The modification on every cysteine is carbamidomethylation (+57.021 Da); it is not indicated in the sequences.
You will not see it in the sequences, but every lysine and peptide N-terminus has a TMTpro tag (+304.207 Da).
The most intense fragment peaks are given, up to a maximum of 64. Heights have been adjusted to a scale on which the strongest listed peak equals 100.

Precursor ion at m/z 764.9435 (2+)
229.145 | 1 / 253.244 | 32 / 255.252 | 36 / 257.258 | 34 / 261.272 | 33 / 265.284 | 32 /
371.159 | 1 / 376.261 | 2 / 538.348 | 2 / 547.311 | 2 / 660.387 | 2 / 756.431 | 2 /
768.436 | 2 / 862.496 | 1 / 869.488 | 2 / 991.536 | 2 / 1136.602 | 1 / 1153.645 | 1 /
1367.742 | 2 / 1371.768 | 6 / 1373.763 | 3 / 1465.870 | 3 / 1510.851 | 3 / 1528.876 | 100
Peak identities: {"538.348": "y2", "768.436": "y4", "869.488": "y5", "1153.645": "y8", "547.311": "b3", "660.387": "b4", "862.496": "b6", "991.536": "b7", "1136.602": "y8-NH3", "756.431": "p-NH3++", "1528.876": "p"}
Shortlist: {"ANGLTTESK": "90%"}
Intensity explained: 39% | Protein match: Protein unc-84-like B (Sun2, G3I2J5) | Neutral mass: 1527.872 Da

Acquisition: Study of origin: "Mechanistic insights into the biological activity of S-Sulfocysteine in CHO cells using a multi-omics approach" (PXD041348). The sample is from Cricetulus griseus. Recorded for this sample: run type: fraction series; strain: CHO-K1 GS; material: cells; extract: tryptic peptides, high pH reversed-phase fraction; fraction: fraction 3. Protease used: trypsin. Analysis was carried out on timsTOF Pro.